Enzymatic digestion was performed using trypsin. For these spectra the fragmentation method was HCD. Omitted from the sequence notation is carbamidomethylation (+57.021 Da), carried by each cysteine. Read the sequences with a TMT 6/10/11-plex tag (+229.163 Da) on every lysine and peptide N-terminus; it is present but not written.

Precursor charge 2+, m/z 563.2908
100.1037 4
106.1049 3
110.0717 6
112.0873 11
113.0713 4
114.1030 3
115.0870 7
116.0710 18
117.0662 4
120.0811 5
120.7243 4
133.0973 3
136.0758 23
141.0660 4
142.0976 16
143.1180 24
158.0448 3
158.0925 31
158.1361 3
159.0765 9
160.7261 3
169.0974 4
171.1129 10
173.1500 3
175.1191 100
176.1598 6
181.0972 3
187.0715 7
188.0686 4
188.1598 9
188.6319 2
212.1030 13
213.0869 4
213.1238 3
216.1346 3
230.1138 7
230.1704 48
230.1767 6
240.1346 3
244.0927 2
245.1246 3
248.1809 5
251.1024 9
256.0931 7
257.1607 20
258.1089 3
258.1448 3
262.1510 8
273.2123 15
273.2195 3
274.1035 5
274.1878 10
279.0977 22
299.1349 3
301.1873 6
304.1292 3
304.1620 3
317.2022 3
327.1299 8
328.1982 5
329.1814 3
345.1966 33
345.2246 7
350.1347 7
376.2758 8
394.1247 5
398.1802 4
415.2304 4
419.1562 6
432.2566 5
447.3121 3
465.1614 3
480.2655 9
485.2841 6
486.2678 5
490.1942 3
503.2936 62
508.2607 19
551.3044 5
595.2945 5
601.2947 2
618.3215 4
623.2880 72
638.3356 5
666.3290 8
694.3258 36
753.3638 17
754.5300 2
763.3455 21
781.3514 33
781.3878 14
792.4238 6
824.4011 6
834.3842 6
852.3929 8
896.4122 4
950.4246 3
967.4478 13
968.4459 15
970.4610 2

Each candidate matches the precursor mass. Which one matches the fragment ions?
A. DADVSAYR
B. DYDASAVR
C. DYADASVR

Pick B, DYDASAVR. Matched fragment ions of the b and y series: 3 for A, 13 for B and 9 for C.

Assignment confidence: 99%
Peak identities: [(112.09, "immonium R-NH3"), (136.08, "immonium Y"), (141.07, "internal AS-H2O"), (143.12, "internal AV-CO"), (158.09, "y1-NH3"), (159.08, "internal AS"), (171.11, "internal AV"), (175.12, "y1"), (187.07, "internal DA"), (212.10, "internal ASA-H2O"), (230.11, "internal ASA"), (230.17, "cleaved tag"), (240.13, "internal SAV-H2O"), (251.10, "internal YD-CO"), (256.09, "internal DAS-H2O"), (257.16, "y2-NH3"), (258.14, "internal SAV"), (274.10, "internal DAS"), (274.19, "y2"), (279.10, "internal YD"), (317.20, "a1"), (328.20, "y3-NH3"), (329.18, "internal ASAV"), (345.20, "b1"), (345.22, "y3"), (350.13, "internal YDA"), (415.23, "y4-NH3"), (432.26, "y4"), (480.27, "a2"), (485.28, "y5-H2O"), (486.27, "y5-NH3"), (503.29, "y5"), (508.26, "b2"), (595.29, "a3"), (601.29, "y6-NH3"), (618.32, "y6"), (623.29, "b3"), (666.33, "a4"), (694.33, "b4"), (753.36, "a5"), (763.35, "b5-H2O"), (781.35, "b5"), (781.39, "y7"), (824.40, "a6"), (834.38, "b6-H2O"), (852.39, "b6")]